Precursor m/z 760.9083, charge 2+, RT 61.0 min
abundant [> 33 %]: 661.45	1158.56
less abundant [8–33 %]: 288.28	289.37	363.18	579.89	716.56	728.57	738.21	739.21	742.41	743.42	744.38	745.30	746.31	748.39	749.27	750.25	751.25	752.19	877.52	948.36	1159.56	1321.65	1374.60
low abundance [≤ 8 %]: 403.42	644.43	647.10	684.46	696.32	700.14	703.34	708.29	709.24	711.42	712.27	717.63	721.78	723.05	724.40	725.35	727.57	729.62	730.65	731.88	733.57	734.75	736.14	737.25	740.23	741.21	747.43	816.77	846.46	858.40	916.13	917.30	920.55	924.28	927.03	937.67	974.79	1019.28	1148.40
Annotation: 748.39 is y6; 877.52 is y7 +E; 948.36 is y8 +A; 1158.56 is y10 +PI; 579.89 is y10 2+; 1321.65 is y11 +Y; 661.45 is y11 2+; 725.35 is y12 2+ +Q; 363.18 is b3 +AQY; 644.43 is b6 +PIA; 1148.40 is b10; 1374.60 is b12 +LL; 716.56 is y12-H2O 2+; 745.30 is a7; 1159.56 is y10 M+1
Rank 1: AQYPIAEM(+15.99)VELLK
P(correct): 99%
PTMs: oxidation on M8 | Elemental formula: C69H113N15O21S | Theoretical neutral mass: 1519.7956 Da | Bonds covered: 8 of 12 | Order taken from the database: P4-I5, M8-E10

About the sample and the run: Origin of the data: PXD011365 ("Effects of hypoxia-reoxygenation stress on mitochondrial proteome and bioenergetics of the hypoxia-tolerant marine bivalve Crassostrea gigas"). In terms of species, the sample is from Magallana gigas. Recorded for this sample: material: gill mitochondria. Protease used: trypsin. Fragmentation | CID. MS2 resolution: low (0.5 m/z tolerance).